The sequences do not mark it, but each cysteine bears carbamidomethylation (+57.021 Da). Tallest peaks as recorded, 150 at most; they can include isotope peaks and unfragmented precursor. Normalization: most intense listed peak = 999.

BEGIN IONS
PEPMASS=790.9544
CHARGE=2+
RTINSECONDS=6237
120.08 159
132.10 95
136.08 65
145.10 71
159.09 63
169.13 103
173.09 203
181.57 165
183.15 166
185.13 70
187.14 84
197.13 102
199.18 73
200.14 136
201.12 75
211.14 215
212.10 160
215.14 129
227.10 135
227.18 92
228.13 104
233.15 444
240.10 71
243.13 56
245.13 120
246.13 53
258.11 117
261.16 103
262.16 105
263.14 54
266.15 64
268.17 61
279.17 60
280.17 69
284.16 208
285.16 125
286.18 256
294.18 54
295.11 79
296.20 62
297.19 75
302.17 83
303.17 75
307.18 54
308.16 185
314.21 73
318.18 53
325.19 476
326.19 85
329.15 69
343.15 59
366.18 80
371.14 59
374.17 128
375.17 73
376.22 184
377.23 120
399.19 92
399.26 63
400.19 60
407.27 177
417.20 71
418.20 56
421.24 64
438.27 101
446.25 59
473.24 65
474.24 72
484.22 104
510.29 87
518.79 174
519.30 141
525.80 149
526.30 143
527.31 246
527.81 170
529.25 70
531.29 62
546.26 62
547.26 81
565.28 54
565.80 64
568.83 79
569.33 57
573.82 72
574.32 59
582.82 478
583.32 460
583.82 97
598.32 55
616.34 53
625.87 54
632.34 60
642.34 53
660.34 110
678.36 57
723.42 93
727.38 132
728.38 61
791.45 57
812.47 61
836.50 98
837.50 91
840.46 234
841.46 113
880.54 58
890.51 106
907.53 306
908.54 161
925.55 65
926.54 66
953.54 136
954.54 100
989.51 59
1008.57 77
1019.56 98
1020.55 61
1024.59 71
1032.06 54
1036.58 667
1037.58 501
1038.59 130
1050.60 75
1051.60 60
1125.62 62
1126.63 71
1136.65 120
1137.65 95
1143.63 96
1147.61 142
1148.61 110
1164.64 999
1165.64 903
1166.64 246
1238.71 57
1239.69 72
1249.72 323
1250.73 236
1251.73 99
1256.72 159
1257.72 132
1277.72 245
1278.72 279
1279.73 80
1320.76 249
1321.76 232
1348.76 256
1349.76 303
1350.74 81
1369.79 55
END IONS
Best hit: NPILERLAEQIATL
Confidence in the match: firm
Calculated monoisotopic mass: 1579.8934 Da
Mass error: +0.6 ppm
Bond coverage: 11 of 13
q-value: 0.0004
Observed mass: 1579.894 Da
Residues the ladder does not order: N1-P2, E5-R6
Identified fragments: y1 at 132.10, internal-AT-CO at 145.10, internal-AT at 173.09, internal-PI-CO at 183.15, internal-LA at 185.13, internal-IL-CO at 199.18, internal-PI at 211.14, b2 at 212.10, y2-H2O at 215.14, internal-IL at 227.18, y2 at 233.15, internal-EQ-H2O at 240.10, internal-LE at 243.13, internal-EQ at 258.11, y3-H2O at 286.18, a3 at 297.19, b3-H2O at 307.18, b3-NH3 at 308.16, b3 at 325.19, b3 M+1 at 326.19, internal-AEQ at 329.15, y4-H2O at 399.26, b4-NH3 at 421.24, b4 at 438.27, b9-NH3++ at 510.29, b9++ at 518.79, b9++ M+1 at 519.30, b10-H2O++ at 573.82, b10-H2O++ M+1 at 574.32, b10++ at 582.82, b10++ M+1 at 583.32, b10++ M+2 at 583.82, b6 at 723.42, b7 at 836.50, b7 M+1 at 837.50, b8-NH3 at 890.51, b8 at 907.53, b8 M+1 at 908.54, b9-NH3 at 1019.56, b9 at 1036.58, b9 M+1 at 1037.58, b9 M+2 at 1038.59, y10-H2O at 1125.62, y10-H2O M+1 at 1126.63, a10 at 1136.65, a10 M+1 at 1137.65, y10 at 1143.63, b10-NH3 at 1147.61, b10-NH3 M+1 at 1148.61, b10 at 1164.64, b10 M+1 at 1165.64, b10 M+2 at 1166.64, y11-H2O at 1238.71, y11-NH3 at 1239.69, a11 at 1249.72, a11 M+1 at 1250.73, a11 M+2 at 1251.73, y11 at 1256.72, y11 M+1 at 1257.72, b11 at 1277.72, b11 M+1 at 1278.72, b11 M+2 at 1279.73, a12 at 1320.76, a12 M+1 at 1321.76, b12 at 1348.76, b12 M+1 at 1349.76

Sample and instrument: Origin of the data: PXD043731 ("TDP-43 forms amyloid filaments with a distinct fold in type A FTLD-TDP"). Sample species: Homo sapiens. The protease here was chymotrypsin. How were the spectra acquired? On Orbitrap Eclipse, using HCD.